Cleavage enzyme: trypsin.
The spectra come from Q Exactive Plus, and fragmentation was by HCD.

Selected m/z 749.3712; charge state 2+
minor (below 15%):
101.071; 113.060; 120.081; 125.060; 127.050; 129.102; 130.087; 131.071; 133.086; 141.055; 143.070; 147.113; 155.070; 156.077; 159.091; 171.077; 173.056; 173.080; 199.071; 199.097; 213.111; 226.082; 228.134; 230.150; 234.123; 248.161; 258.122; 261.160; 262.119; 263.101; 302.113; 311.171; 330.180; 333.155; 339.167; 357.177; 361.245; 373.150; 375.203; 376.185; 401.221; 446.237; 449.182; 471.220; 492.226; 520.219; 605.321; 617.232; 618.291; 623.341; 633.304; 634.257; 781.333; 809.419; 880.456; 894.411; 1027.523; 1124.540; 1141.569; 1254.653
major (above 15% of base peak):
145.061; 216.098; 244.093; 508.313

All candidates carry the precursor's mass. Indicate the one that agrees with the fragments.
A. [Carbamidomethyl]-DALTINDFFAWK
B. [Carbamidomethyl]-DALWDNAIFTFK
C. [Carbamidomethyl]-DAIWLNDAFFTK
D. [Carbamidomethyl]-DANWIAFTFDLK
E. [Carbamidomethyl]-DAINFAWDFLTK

(E)

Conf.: strong
Ions assigned:
147.113	y1
248.161	y2
361.245	y3
508.313	y4
623.341	y5
809.419	y6
880.456	y7
1027.523	y8
1141.569	y9
1254.653	y10
173.056	b1
244.093	b2
357.177	b3
471.220	b4
618.291	b5
129.102	y1-H2O
130.087	y1-NH3
230.150	y2-H2O
1124.540	y9-NH3
226.082	b2-H2O
339.167	b3-H2O
145.061	a1
216.098	a2
228.134	internal IN
234.123	internal NF-CO
258.122	internal AW
261.160	internal FL
262.119	internal NF
263.101	internal DF
302.113	internal WD
333.155	internal NFA
373.150	internal AWD
375.203	internal INF
376.185	internal DFL
446.237	internal AINF
449.182	internal WDF
520.219	internal FAWD
120.081	imm. F
159.091	imm. W